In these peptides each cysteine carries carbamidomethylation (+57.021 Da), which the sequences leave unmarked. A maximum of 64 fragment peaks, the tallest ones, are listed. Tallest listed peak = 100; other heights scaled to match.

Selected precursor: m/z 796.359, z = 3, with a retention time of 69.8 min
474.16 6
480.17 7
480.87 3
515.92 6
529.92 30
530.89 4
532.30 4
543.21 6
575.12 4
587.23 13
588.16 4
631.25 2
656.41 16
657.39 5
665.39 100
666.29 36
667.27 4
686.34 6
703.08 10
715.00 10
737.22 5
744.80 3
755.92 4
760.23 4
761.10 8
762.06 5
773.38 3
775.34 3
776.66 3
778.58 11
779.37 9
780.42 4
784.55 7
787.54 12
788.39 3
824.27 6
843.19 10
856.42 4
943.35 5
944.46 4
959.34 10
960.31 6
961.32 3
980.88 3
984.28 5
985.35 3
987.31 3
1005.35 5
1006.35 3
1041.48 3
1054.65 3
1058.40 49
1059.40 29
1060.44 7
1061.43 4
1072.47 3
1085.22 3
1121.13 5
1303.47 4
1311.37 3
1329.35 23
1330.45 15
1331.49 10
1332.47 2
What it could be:
* IGEQFQQQVPFTCSDCSVEK [0.99]
Calculated monoisotopic mass: 2386.0569 Da; Bond coverage: 9 of 19; Measured neutral mass: 2386.055 Da
What each peak is: 529.92 = b9++; 575.12 = b5+; 656.41 = y11-H2O++; 665.39 = y11++; 703.08 = b6+; 715.00 = y12++; 737.22 = y6+; 778.58 = y13++; 824.27 = y7+; 843.19 = y14++; 959.34 = b8+; 960.31 = b8+ isotope; 984.28 = y8+; 985.35 = y8+ isotope; 1058.40 = b9+; 1059.40 = b9+ isotope; 1085.22 = y9+; 1329.35 = y11+; 1330.45 = y11+ isotope

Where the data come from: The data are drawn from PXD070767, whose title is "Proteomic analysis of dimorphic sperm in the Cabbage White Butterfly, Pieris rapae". Organism(s): Pieris rapae rapae. The study characterizes the sperm proteome of the Cabbage White butterfly, comparing fertilizing eupyrene sperm with anucleate apyrene sperm. Sperm morphs were separated by panning from wild-caught adult males, pooled three males per biological replicate (six per morph), and analyzed label-free with technical replicates. The sample: health: wild-caught adult male. The sample was digested using trypsin. Spectra were acquired by CID fragmentation; the instrument was Orbitrap Fusion Lumos. Low-resolution MS/MS; allow 0.5 m/z on fragment masses.